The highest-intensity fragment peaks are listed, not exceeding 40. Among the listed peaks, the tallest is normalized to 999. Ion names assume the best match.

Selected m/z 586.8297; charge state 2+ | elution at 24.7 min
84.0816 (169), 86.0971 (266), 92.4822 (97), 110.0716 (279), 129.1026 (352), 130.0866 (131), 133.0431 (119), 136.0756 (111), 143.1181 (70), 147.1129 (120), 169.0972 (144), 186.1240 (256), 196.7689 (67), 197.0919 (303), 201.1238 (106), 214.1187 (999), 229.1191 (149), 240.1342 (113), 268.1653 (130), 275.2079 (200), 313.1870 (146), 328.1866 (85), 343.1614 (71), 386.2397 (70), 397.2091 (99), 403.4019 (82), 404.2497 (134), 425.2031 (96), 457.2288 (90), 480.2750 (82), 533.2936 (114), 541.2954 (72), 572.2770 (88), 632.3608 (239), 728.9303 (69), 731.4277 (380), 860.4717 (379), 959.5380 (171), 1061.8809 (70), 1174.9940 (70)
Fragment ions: 147.1129: y1, 275.2079: y2, 404.2497: y3, 533.2936: y4, 632.3608: y5, 731.4277: y6, 860.4717: y7, 959.5380: y8, 480.2750: y8^2, 214.1187: b2, 313.1870: b3, 541.2954: b5, 129.1026: y1-18, 130.0866: y1-17, 386.2397: y3-18, 197.0919: b2-17, 425.2031: b4-17, 186.1240: a2, 201.1238: internal-VE-28, 229.1191: internal-VE, 328.1866: internal-VEV, 343.1614: internal-NVE, 457.2288: internal-EVVE, 84.0816: imm K-17
Proposed peptide: VNVEVVEEKK [0.99]
Monoisotopic mass: 1171.6449 Da; Matched intensity: 72%; Backbone bonds with an ion: 8 of 9; From protein: Vitamin K-dependent gamma-carboxylase (ggcx, A0A8C4GZB5); Protein positions: 576-585; Observed mass: 1171.645 Da; Order not shown by the fragments: V1-N2

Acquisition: organism=Dicentrarchus labrax. Sample conditions: material: liver; time: 85 days of feeding. The proteins underwent trypsin digestion. Instrument: Q Exactive.